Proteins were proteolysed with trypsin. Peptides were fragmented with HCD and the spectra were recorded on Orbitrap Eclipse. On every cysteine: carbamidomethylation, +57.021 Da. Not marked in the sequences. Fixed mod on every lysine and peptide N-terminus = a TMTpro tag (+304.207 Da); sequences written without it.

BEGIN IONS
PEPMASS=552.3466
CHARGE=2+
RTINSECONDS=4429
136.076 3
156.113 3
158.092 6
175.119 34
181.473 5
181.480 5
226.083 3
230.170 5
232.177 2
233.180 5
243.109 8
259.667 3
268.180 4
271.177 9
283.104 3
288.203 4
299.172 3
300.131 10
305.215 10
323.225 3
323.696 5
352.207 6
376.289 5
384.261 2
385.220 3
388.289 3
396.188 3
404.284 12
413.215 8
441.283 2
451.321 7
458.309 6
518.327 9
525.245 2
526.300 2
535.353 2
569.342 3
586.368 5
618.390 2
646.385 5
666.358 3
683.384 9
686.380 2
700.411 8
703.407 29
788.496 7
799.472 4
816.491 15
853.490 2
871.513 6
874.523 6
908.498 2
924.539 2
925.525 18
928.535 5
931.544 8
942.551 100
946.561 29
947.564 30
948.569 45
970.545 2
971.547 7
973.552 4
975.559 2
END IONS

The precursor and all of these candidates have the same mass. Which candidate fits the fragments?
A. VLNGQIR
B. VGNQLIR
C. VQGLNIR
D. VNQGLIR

Candidate D. Compare the matched b and y ions: 5 for A, 6 for B, 5 for C and 10 for D.

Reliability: firm
Peaks accounted for:
y1-NH3 158.092
y1 175.119
y2-NH3 271.177
y2 288.203
internal-QGL 299.172
internal-NQG 300.131
whole tag 305.215
a1 376.289
y3-NH3 384.261
b1 404.284
internal-NQGL 413.215
y4-NH3 441.283
y4 458.309
b2 518.327
y5-NH3 569.342
y5 586.368
a3 618.390
b3 646.385
y6-NH3 683.384
b4-NH3 686.380
y6 700.411
b4 703.407
a5 788.496
b5 816.491